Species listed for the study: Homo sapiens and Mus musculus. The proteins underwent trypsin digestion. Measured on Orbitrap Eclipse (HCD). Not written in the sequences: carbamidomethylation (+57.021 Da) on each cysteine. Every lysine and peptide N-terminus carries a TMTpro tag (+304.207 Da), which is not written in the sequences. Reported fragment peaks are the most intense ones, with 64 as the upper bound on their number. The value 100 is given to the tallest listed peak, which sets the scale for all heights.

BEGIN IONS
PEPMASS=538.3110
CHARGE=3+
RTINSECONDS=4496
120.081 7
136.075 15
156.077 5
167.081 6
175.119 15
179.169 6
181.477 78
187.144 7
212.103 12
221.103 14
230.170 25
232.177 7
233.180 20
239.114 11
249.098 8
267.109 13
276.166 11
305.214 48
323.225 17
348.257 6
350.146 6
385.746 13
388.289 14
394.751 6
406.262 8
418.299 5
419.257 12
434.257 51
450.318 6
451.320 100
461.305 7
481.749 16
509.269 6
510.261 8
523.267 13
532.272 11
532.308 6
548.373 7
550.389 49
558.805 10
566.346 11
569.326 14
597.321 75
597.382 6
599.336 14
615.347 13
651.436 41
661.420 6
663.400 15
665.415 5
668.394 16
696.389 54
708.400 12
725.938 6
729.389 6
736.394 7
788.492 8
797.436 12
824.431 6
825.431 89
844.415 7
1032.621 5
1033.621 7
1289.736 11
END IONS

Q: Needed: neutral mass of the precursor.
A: With 1.00728 as the proton mass, (m/z − 1.00728) × 3 = 1611.911 Da.

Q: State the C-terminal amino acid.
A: Lysine, i.e. K.

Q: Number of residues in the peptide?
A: Its length is 8 residues.

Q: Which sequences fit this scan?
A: EYVEHTVK
Probability: 0.99

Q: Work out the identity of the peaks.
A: {"451.320": "y1", "825.431": "b4", "597.321": "b2", "696.389": "b3", "434.257": "b1", "550.389": "y2", "305.214": "tag ion", "651.436": "y3", "481.749": "b5++", "668.394": "a3", "136.075": "Y immonium", "569.326": "a2", "221.103": "int(HT-H2O)", "385.746": "y4-H2O++", "523.267": "b6-H2O++", "267.109": "int(EH)", "797.436": "a4", "239.114": "int(HT)", "532.272": "b6++", "406.262": "a1", "788.492": "y4", "249.098": "int(EH-H2O)", "532.308": "prec-H2O+++", "394.751": "y4++"}

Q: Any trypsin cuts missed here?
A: Missed cleavages: none.

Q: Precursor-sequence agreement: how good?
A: Theoretical m/z 538.3112; mass error -0.4 ppm.

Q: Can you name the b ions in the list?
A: b1, b2, b3, b4, b5 and b6.

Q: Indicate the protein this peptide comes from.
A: DnaJ homolog subfamily C member 8 (DNAJC8, O75937, Homo sapiens), residues 128 to 135; it is shared, with other genes numbering 1.